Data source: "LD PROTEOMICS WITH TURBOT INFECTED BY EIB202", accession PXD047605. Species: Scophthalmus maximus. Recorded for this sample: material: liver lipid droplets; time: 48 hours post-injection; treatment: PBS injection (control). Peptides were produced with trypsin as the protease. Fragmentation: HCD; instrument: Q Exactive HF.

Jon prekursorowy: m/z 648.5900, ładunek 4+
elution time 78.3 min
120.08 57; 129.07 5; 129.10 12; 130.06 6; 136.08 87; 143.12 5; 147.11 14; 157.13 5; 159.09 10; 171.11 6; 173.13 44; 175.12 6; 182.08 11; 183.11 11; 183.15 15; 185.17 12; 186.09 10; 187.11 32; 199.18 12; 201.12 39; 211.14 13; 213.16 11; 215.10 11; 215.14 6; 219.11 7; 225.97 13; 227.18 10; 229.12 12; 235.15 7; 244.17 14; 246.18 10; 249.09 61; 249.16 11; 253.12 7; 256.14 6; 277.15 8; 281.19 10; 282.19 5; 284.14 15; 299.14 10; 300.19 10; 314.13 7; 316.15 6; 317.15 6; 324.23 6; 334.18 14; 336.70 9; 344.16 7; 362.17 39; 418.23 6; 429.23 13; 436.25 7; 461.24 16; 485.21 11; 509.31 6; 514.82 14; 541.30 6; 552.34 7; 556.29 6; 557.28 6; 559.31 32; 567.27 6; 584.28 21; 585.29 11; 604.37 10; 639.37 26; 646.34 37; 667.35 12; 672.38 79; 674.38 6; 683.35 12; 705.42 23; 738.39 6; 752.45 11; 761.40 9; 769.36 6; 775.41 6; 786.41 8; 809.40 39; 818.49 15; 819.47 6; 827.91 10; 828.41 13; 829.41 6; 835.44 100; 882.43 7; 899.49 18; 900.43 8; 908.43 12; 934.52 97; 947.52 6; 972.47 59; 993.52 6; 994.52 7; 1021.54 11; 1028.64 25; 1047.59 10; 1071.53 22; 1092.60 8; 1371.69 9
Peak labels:
m/z 147.11: y1 +K
m/z 246.18: y2 +V
m/z 559.31: y5 +PTD
m/z 646.34: y6 +S
m/z 809.40: y7 +Y
m/z 972.47: y8 +Y
m/z 1071.53: y9 +V
m/z 1371.69: y12 +SNV
m/z 827.91: y14^2 +PW
m/z 201.12: b2 +SL
m/z 300.19: b3 +V
m/z 429.23: b4 +E
m/z 639.37: b6 +PL
m/z 752.45: b7 +L
m/z 129.10: y1-H2O
m/z 541.30: y5-H2O
m/z 183.11: b2-H2O
m/z 173.13: a2
m/z 314.13: internal PTD
m/z 316.15: internal TDV
m/z 324.23: internal PLL
m/z 485.21: internal PWSN
m/z 584.28: internal PWSNV
m/z 683.35: internal PWSNVV
m/z 136.08: immonium Y
m/z 159.09: immonium W
m/z 828.41: y14^2 iso1
Possible sequences:
* SLVEPLLGQPWSNVVYYSPTDVK: very strong
PTMs: none
Elemental formula: C121H183N27O36
Backbone bonds with an ion: 14 of 22
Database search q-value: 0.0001
Stretches of unproven order: S1-L2, P5-L6, G8-Q9, P10-W11, S12-V14, P19-D21